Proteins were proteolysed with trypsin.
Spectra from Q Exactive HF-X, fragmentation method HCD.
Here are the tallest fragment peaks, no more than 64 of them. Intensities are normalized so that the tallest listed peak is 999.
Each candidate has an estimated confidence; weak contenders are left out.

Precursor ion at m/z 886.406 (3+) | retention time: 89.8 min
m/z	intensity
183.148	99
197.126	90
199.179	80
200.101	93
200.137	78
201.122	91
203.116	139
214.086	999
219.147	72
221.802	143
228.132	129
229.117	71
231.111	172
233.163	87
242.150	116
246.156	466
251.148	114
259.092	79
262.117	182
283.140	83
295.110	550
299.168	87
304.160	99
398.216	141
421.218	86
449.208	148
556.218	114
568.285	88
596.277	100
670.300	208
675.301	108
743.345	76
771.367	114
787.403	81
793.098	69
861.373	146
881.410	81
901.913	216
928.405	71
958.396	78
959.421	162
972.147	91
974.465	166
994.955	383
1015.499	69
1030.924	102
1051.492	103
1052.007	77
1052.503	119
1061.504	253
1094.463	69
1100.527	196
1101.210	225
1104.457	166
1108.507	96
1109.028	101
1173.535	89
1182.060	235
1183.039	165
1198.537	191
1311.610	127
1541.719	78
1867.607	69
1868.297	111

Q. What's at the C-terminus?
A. That is arginine (R).

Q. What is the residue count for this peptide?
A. Residue count: 22.

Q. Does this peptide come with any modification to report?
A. Yes, it bears oxidation on M2.

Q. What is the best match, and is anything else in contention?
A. FM(+15.99)FNIADGGFTELHSLWQNEER (secure, 99%)

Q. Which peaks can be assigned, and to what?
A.
231.111  b2-64
262.117  int(GGF)
295.110  b2
299.168  int(NIA)
304.160  y2
556.218  b4
675.301  y5
771.367  y12(2+)
861.373  y6
901.913  y15(2+)
959.421  y16(2+)
974.465  y7
994.955  y17(2+)
1051.492  y18(2+)
1061.504  y8
1108.507  y19(2+)
1173.535  y20-17(2+)
1182.060  y20(2+)
1198.537  y9
1311.610  y10
1541.719  y12

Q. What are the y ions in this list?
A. y2, y5, y6, y7, y8, y9, y10, y12, y15, y16, y17, y18, y19 and y20.